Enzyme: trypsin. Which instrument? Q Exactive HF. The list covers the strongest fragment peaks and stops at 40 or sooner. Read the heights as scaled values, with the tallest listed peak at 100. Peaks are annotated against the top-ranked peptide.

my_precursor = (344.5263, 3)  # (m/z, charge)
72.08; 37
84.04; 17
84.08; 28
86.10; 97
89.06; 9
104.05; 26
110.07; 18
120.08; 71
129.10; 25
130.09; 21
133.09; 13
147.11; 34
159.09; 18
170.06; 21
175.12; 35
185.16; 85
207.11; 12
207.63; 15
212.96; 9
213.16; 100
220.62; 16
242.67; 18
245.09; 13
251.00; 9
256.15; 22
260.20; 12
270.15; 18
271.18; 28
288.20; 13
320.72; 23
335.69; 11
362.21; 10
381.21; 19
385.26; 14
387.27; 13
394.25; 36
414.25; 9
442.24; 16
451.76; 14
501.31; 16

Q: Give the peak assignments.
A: 175.12 [y1 +R], 288.20 [y2 +L], 385.26 [y3 +P], 271.18 [y4++ +R], 320.72 [y5++ +V], 394.25 [y6++ +F], 451.76 [y7++ +D], 72.08 [immonium V], 84.04 [immonium E-H2O], 86.10 [immonium L/I], 120.08 [immonium F]

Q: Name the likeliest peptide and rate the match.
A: EDFVRPLR (99%)

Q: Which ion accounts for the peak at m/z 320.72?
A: You are looking at y5++ at m/z 320.72, which corresponds to the last 5 residues (VRPLR), charge 2+.